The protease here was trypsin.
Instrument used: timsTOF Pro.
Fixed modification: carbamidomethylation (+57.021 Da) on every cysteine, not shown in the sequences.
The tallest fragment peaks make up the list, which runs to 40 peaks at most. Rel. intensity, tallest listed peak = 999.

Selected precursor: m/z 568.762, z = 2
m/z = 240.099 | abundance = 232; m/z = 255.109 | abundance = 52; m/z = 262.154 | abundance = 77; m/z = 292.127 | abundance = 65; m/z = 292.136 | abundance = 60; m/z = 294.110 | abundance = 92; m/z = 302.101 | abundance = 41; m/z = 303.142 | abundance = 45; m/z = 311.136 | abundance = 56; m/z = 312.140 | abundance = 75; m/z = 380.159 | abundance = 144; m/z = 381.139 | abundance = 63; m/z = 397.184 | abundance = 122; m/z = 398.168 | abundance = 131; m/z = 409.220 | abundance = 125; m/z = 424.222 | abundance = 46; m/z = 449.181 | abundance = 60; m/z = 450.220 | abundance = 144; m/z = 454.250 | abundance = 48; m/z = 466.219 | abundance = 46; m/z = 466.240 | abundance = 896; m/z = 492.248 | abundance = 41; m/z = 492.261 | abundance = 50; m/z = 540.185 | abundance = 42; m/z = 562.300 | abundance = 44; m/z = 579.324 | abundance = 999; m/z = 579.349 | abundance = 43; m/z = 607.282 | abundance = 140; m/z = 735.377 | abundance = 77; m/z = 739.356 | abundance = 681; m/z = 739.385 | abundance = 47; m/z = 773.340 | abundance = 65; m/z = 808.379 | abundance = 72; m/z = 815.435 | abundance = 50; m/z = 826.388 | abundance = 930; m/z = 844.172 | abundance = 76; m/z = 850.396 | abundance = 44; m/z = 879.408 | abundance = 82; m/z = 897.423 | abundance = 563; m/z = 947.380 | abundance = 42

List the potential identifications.
[Gln->pyro-Glu]-QQASCLGFSR (99%)

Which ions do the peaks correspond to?
579.324: y5; 826.388: y7; 466.240: y4; 739.356: y6; 897.423: y8; 240.099: b2; 380.159: b4-H2O; 398.168: b4; 409.220: y3; 294.110: b3-NH3; 879.408: y8-H2O; 262.154: y2; 808.379: y7-H2O; 292.127: internal GFS; 381.139: b4-NH3; 311.136: b3; 562.300: y5-NH3; 540.185: b5-H2O

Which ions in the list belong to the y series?
y2, y3, y4, y5, y6, y7 and y8.

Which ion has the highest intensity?
It is y5 at m/z 579.324: the last 5 residues (LGFSR), charge 1+.